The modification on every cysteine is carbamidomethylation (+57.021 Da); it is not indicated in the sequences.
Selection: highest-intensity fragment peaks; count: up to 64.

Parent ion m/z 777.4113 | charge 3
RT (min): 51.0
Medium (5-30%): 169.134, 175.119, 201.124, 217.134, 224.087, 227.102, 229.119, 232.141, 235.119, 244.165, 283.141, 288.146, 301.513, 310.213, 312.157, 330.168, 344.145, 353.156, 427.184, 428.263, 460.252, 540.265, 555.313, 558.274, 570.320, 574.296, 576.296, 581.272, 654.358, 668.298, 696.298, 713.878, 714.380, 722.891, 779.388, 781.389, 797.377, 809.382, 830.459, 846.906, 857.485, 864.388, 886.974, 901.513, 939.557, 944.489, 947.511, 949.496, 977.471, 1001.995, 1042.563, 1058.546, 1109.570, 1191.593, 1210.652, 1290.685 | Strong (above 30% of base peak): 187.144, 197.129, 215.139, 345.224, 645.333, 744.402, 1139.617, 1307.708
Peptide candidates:
#1 LTLDDLSQHPAPGQLVANDIGR (confidence 99%)
Monoisotopic mass: 2329.2026 Da; Bonds covered: 17 of 21; Protein's organism: Streptomyces peucetius; Measured neutral mass: 2329.212 Da; Order not fixed by the main ion series: L1-T2, L6-Q8, G13-Q14
Peak assignments: y1 175.119 | a2 187.144 | b2-H2O 197.129 | LS internal 201.124 | b2 215.139 | LD internal 229.119 | y2 232.141 | HP internal 235.119 | PGQ internal 283.141 | b3-H2O 310.213 | TLD-H2O internal 312.157 | TLD internal 330.168 | LDD internal 344.145 | y3 345.224 | SQH internal 353.156 | y4 460.252 | b5-H2O 540.265 | b5 558.274 | y11^2 570.320 | y5 574.296 | y6 645.333 | y13^2 654.358 | y14-H2O^2 713.878 | y14-NH3^2 714.380 | y14^2 722.891 | y7 744.402 | y8 857.485 | y17^2 886.974 | y18^2 944.489 | y19^2 1001.995 | y10 1042.563 | y20^2 1058.546 | y11 1139.617 | b11 1191.593 | y12 1210.652 | y13-NH3 1290.685 | y13 1307.708

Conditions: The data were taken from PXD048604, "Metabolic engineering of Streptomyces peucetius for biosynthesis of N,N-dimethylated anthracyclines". Sampled organism(s): Streptomyces peucetius subsp. caesius. The sample was digested using trypsin. The fragmentation method was HCD, and the measurements were made on Q Exactive HF.